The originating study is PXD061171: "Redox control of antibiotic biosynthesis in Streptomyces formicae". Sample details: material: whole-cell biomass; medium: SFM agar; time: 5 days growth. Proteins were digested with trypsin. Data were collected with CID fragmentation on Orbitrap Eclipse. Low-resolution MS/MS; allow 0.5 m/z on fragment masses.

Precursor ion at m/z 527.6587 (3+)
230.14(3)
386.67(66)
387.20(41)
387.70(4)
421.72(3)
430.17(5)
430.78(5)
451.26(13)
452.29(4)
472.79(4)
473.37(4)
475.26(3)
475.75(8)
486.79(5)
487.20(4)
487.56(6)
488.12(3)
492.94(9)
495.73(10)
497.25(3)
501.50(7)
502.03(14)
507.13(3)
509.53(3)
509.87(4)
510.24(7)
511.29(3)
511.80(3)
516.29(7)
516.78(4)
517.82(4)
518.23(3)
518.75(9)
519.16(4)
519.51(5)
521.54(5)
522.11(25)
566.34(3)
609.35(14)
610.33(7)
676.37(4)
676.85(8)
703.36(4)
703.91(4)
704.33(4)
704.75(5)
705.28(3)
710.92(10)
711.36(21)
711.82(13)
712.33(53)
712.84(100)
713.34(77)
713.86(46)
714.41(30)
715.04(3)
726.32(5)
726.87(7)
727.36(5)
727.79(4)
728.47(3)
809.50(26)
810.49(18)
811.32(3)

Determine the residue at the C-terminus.
It is lysine (K).

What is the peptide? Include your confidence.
{"(+304.21)-RPVDSISAK(+304.21)": 0.98}

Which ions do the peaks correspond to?
386.67 -> b4++; 809.50 -> y5; 609.35 -> y3; 451.26 -> y1; 610.33 -> y3 iso1; 452.29 -> y1 iso1

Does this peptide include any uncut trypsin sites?
None.